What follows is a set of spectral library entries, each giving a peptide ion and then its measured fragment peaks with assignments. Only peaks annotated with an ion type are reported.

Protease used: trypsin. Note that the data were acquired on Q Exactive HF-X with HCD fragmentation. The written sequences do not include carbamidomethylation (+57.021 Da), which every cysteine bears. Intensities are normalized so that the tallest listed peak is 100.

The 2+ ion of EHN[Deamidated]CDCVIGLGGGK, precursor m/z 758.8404
129.10 23 y1-H2O
204.14 13 y2
249.10 70 b2-H2O
261.16 20 y3
267.11 100 b2
318.18 63 y4
364.13 16 b3-H2O
488.29 80 y6
601.38 27 y7
639.19 13 b5-H2O
694.32 27 y13(2+)
749.83 97 precursor-H2O(2+)
860.48 14 y9
898.29 14 b7-H2O
975.51 17 y10
1135.53 14 y11
1250.57 67 y12
Probability correct: 0.99

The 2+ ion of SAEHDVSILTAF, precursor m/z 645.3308
110.07 12 immonium H
120.08 64 immonium F
145.10 31 int TA-CO
166.09 100 y1
173.09 64 int TA
197.13 54 int LT-H2O
201.13 13 int SI
215.14 39 int LT
237.13 77 y2
338.18 14 y3
411.20 12 b8-H2O(2+)
518.26 35 b10-H2O(2+)
527.27 23 b10(2+)
540.21 24 b5
639.28 49 b6
708.30 39 b7-H2O
726.31 61 b7
821.39 87 b8-H2O
839.40 73 b8
952.49 44 b9
1035.52 35 b10-H2O
Probability correct: 0.99

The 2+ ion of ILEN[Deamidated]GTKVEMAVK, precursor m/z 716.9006
129.10 30 y1-H2O
130.09 21 y1-NH3
147.11 46 y1
199.18 100 a2
215.14 10 int LE-CO
227.18 66 b2
243.14 21 int LE
246.18 18 y2
317.22 8 y3
356.22 10 b3
448.27 11 y4
481.78 13 y9(2+)
539.29 41 y10(2+)
577.31 11 y5
594.31 10 b11(2+)
594.81 33 y11-H2O(2+)
603.81 61 y11(2+)
660.36 48 y12(2+)
676.38 11 y6
707.89 15 precursor-H2O(2+)
962.55 19 y9
1077.57 41 y10
1187.61 11 b11
1188.61 17 y11-H2O
1206.62 47 y11
Probability correct: 0.99